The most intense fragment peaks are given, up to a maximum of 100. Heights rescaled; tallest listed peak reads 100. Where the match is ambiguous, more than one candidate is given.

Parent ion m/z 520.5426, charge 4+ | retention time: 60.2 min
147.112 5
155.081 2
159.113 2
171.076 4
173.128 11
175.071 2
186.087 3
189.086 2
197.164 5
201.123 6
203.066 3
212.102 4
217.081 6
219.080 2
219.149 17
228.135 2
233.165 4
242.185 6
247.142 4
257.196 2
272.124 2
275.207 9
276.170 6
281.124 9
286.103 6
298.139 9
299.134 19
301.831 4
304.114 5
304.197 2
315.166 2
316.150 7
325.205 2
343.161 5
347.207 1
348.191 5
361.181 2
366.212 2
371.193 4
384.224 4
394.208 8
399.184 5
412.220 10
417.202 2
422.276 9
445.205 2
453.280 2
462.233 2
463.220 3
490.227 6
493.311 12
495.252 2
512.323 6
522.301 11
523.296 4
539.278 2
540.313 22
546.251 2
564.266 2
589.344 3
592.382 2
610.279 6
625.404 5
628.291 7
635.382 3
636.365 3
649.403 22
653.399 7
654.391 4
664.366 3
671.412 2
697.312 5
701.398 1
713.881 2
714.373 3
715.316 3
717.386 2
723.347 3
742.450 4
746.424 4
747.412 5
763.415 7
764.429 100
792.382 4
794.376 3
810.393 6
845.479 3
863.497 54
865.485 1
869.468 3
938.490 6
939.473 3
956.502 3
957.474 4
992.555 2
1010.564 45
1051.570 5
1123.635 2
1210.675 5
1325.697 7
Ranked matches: {"KIPGGSLTDSLFVN(+0.98)GVAFKK": "almost certain"}
Modifications: deamidation on N14 | Elemental formula: C96H155N23O28 | Calculated mass: 2078.1412 Da | Precursor mass error: +0.0 ppm | Source protein: T-complex protein 1 subunit eta (SMACR_06061, A0A8S8ZLD2) | Residues: 201-220 | Neutral mass: 2078.141 Da | Stretches of unproven order: K1-I2, P3-G5
Assigned peaks:
147.112	y1
155.081	PG internal
173.128	SL-CO internal
175.071	DS-CO internal
189.086	TD-CO internal
201.123	SL internal
203.066	DS internal
212.102	PGG internal
217.081	TD internal
219.149	FV-CO internal
228.135	GVA internal
242.185	b2
247.142	FV internal
257.196	y2-H2O
272.124	VN(+0.98)G internal
275.207	y2
276.170	FK internal
286.103	TDS-H2O internal
298.139	DSL-H2O internal
299.134	PGGS internal
304.114	TDS internal
315.166	GGSL internal
316.150	DSL internal
325.205	y6++
343.161	N(+0.98)GVA internal
347.207	AFK internal
348.191	SLF internal
371.193	VN(+0.98)GV internal
412.220	PGGSL internal
422.276	y3
453.280	b5
463.220	DSLF internal
493.311	y4
522.301	b6-H2O
540.313	b6
592.382	y5
625.404	a7
635.382	b7-H2O
636.365	b7-NH3
649.403	y6
653.399	b7
713.881	y13++
764.429	y7
863.497	y8
869.468	b9
938.490	b10-H2O
939.473	b10-NH3
956.502	b10
1010.564	y9
1051.570	b11-H2O
1123.635	y10
1210.675	y11
1325.697	y12

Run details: Derived from Sordaria macrospora. Conditions of this sample: strain: R19027 (wild type); genotype: wild type; genome: PRJNA391581; material: mycelium; time: 7 days; medium: BMM liquid medium; method: trypsin digestion, pH 8. Protease used: trypsin.